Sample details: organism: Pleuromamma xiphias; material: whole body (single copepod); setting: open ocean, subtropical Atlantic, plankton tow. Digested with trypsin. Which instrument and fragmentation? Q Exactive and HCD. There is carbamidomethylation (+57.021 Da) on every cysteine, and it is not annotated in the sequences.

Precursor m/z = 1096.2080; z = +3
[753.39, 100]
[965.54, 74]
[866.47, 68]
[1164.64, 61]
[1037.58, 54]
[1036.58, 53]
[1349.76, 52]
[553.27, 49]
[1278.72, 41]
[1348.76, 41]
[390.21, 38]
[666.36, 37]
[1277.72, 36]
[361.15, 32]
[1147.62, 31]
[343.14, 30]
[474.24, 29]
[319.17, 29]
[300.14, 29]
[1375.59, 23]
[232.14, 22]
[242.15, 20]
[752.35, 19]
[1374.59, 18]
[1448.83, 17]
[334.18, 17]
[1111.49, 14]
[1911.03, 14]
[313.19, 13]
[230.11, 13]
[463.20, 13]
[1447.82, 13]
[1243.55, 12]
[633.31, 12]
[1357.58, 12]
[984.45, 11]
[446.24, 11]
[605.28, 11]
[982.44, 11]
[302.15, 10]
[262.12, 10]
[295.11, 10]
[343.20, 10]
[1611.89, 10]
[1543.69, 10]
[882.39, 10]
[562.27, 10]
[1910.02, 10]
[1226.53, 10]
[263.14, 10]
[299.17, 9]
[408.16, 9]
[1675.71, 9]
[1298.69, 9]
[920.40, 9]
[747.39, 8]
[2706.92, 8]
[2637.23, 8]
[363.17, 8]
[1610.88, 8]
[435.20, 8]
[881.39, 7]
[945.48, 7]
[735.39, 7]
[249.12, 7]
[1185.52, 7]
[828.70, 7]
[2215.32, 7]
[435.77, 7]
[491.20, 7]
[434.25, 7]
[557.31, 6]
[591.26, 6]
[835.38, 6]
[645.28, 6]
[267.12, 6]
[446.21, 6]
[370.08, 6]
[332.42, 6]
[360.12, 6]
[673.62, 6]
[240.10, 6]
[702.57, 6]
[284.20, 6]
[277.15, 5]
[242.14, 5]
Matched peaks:
mz,ion
230.11,internal TQ
232.14,y2
242.15,internal QI
249.12,internal TF
263.14,internal YV
267.12,internal MY-CO
277.15,internal LY
284.20,internal VAI
295.11,internal MY
299.17,internal QAV
300.14,internal PAM
302.15,y3-NH3
313.19,internal AIQ
319.17,y3
334.18,internal YVA
343.14,b3-H2O
343.20,internal TQI
361.15,b3
390.21,y4
408.16,internal MFE
446.24,a4
463.20,internal PAMY
474.24,b4
553.27,y5
562.27,internal PAMYV
605.28,b5
633.31,internal PAMYVA
666.36,y6
735.39,y7-H2O
752.35,b6
753.39,y7
866.47,y8
881.39,b7
965.54,y9
982.44,b8
1036.58,y10
1037.58,y10 isotope
1111.49,b9-H2O
1147.62,y11-NH3
1164.64,y11
1277.72,y12
1278.72,y12 isotope
1348.76,y13
1349.76,y13 isotope
1447.82,y14
1448.83,y14 isotope
1610.88,y15
1611.89,y15 isotope
1910.02,y18
1911.03,y18 isotope
Top candidate: MTQIMFETFTM(+15.99)PAMYVAIQAVLSLYASGR
Confidence in the match: 0.80
Other contenders: MTQIMFETFTMPAM(+15.99)YVAIQAVLSLYASGR 0.15
Observed mass: 3285.602 Da